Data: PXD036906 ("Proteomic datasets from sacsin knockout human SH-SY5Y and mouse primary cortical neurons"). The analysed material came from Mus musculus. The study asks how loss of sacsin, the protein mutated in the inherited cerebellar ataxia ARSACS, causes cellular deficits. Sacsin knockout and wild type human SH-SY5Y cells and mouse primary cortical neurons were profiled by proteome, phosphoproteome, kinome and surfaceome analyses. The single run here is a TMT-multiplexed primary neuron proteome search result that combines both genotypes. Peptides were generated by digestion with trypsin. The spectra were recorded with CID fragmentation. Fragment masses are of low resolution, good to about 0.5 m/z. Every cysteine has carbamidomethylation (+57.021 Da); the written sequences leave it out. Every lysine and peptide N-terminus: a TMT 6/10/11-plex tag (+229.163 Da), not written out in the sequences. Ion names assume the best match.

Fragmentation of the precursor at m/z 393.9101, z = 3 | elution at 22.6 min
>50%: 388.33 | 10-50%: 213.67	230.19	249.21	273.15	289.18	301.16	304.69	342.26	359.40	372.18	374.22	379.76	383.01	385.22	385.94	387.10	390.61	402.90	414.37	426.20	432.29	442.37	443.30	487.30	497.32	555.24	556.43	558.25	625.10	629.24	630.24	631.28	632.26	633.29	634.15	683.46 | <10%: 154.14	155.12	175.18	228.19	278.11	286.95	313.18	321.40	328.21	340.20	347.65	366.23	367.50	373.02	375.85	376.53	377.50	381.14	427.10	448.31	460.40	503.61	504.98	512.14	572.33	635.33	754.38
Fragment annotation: y1 (175.18) | y2 (289.18) | y3 (426.20) | y3++ (213.67) | y4 (497.32) | y4++ (249.21) | y5++ (313.18) | b2 (442.37) | b3 (555.24) | b4 (683.46) | b4++ (342.26) | b5 (754.38) | b7++ (503.61) | a1 (301.16) | a2 (414.37) | p-H2O+++ (388.33) | y3 iso1 (427.10) | b2 iso1 (443.30) | b3 iso1 (556.43)
Proposed peptide: VLLQAHNR 0.99
Molecular formula: C49[13C]4H91N16[15N]O13
Backbone bonds with an ion: 6 of 7
Protein: Solute carrier family 25 member 16 (Slc25a16, Q8C0K5)